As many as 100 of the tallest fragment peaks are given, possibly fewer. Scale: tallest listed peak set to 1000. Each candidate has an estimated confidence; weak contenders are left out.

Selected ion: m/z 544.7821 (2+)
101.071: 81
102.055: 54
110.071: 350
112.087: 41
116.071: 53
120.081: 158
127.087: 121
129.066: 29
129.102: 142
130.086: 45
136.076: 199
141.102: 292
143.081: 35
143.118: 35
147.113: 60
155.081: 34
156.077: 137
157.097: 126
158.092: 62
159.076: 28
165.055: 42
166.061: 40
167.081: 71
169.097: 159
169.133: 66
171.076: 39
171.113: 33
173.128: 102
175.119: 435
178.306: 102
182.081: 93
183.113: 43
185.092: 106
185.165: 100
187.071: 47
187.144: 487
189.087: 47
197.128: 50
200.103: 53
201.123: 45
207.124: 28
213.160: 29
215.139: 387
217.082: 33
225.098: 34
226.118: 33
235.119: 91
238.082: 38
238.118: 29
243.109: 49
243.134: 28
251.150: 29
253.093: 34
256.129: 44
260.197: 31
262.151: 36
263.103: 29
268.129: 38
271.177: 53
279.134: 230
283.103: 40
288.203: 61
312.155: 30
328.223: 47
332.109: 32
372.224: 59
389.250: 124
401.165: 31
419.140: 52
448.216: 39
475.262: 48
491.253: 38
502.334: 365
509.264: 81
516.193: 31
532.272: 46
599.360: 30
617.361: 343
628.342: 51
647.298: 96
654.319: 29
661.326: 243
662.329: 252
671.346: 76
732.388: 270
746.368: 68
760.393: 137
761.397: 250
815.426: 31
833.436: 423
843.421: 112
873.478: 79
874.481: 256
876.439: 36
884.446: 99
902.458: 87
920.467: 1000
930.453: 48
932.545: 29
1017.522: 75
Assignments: y1 +R = 175.119, y2 +I = 288.203, y3 +T = 389.250, y4 +I = 502.334, y5 +D = 617.361, y6 +D = 732.388, y7 +T = 833.436, y8 +S = 920.467, y9 +P = 1017.522, y9^2+ = 509.264, b2 +AP = 169.097, b3 +S = 256.129, y1-NH3 = 158.092, y2-NH3 = 271.177, y3-NH3 = 372.224, y7-H2O = 815.426, y8-H2O = 902.458, b3-H2O = 238.118, a2 = 141.102, ITI internal = 328.223, TDD internal = 332.109, PSTD internal = 401.165, STDD internal = 419.140, PSTDD internal = 516.193, R-NH3 immonium = 112.087
Candidates:
1. APSTDDITIR (firm, 99%)
Mods: none
Elemental formula: C45H77N13O18
Monoisotopic mass: 1087.5510 Da
Matched intensity: 39%
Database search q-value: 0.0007
Observed mass: 1087.550 Da

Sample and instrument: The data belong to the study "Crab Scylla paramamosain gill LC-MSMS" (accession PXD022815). Sample origin: Scylla paramamosain. Protein digestion was performed with trypsin. Data were collected with HCD fragmentation on Orbitrap Fusion Lumos.